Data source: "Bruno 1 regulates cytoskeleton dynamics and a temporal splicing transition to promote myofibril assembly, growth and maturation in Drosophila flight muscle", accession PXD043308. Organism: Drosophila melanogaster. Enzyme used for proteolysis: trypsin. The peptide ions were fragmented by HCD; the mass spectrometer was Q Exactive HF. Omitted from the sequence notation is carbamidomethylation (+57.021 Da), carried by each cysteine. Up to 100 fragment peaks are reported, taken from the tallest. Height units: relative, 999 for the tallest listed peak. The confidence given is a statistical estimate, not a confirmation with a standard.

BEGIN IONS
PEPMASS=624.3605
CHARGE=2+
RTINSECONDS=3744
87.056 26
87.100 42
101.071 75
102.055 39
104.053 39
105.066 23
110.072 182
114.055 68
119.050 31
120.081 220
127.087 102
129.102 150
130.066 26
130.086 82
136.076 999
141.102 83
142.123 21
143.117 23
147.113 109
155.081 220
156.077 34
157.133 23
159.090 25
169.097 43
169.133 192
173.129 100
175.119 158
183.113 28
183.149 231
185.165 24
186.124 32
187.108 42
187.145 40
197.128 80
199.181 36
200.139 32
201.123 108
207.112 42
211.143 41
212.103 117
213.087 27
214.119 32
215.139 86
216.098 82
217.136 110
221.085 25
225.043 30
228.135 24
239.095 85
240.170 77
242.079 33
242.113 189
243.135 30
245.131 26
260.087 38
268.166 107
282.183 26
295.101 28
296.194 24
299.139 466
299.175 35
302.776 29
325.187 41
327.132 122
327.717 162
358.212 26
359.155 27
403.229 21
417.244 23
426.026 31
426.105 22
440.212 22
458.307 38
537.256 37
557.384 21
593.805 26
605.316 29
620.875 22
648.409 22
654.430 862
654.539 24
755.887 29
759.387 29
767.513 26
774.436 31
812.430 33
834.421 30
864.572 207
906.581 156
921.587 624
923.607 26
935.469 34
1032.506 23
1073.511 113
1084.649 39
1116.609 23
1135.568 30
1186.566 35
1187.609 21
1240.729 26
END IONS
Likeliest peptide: YYGPIPVGLIR 99%
PTMs: none; Molecular formula: C61H94N14O14; Theoretical neutral mass: 1246.7074 Da; Error: -0.8 ppm; Backbone bonds with an ion: 7 of 10
Explained peaks: internal GP-CO 127.087, imm Y 136.076, internal GP 155.081, internal PV-CO 169.133, y1+ 175.119, internal PI-CO 183.149, internal PV 197.128, internal PI 211.143, internal GPI 268.166, a2+ 299.139, b2+ 327.132, y6++ 327.717, y4+ 458.307, y6+ 654.430, y7+ 767.513, y8+ 864.572, y9+ 921.587, y10+ 1084.649